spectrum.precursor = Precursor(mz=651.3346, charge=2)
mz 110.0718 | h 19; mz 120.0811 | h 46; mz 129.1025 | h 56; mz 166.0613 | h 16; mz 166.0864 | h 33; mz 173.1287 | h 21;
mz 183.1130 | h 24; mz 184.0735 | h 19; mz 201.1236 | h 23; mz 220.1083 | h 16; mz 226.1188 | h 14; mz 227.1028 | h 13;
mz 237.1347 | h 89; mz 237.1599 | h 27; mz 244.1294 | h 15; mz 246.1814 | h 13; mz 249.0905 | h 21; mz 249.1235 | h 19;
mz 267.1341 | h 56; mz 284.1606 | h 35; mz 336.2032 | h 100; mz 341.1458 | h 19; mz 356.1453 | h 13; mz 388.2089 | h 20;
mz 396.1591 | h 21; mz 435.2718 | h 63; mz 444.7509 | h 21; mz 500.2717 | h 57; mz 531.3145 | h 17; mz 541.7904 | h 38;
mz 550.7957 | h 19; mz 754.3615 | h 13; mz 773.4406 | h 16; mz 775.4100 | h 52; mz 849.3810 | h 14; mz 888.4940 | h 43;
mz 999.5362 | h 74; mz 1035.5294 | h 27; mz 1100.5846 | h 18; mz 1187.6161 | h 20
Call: VHVVPDQLM[+15.9949]TF (high, 99%)
Chemical formula: C59H92N14O17S
Precursor mass error: +4.7 ppm
Protein: Macrophage migration inhibitory factor (Mif, P34884)
Taxon: Mus musculus
Precursor neutral mass: 1300.655 Da
Residues whose order the peaks leave open: V1-H2, P5-Q7
Peak annotations:
* 110.0718 = imm. H
* 120.0811 = imm. F
* 166.0864 = y1
* 237.1347 = b2
* 249.0905 = internal-M[+15.9949]T
* 249.1235 = y2-H2O
* 267.1341 = y2
* 336.2032 = b3
* 341.1458 = internal-PDQ
* 388.2089 = b7^2+
* 396.1591 = y3-H2O
* 435.2718 = b4
* 444.7509 = b8^2+
* 775.4100 = b7
* 849.3810 = y7-H2O
* 888.4940 = b8
* 1035.5294 = b9
Likely co-fragmented peptide: ISTPEELGLDKV/2 at m/z 650.86, with b2 201.1236, y2 246.1814, y5 531.3145, y7 773.4406, y9 999.5362, y10 1100.5846, y11 1187.6161

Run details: Sample from Mus musculus. Conditions of this sample: material: brain; strain: C57BL/KS; genotype: Lepr db/+; health: lean control; time: age 15 weeks. These peptides were analyzed without prior protease digestion. Fragment ions were generated by HCD.